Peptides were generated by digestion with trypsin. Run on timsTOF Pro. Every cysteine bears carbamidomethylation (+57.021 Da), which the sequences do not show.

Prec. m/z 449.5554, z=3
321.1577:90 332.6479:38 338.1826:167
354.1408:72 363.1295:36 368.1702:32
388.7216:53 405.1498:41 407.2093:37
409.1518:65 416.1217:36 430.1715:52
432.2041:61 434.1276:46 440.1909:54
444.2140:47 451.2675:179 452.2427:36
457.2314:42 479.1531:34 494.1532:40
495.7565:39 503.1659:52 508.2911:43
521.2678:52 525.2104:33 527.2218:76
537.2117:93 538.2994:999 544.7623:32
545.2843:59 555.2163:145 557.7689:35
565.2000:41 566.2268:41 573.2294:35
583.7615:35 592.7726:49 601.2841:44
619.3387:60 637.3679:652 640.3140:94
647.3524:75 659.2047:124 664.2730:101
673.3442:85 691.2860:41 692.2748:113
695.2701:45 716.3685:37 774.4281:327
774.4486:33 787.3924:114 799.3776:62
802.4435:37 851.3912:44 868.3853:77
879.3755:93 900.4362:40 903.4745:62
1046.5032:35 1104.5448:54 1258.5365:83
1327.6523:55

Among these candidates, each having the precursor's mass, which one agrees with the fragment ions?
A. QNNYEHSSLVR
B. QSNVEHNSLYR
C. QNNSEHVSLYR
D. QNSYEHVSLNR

Answer: C
Totals of matched b and y ions: 2 for A, 3 for B, 10 for C and 1 for D.

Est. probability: 0.99
Peak identities: 321.1577 y2-NH3; 338.1826 y2; 354.1408 int. SEH; 451.2675 y3; 452.2427 y7^2; 495.7565 y8^2; 521.2678 y4-NH3; 538.2994 y4; 555.2163 b5-H2O; 573.2294 b5; 601.2841 y10-NH3^2; 637.3679 y5; 692.2748 b6-H2O; 774.4281 y6; 903.4745 y7; 1104.5448 y9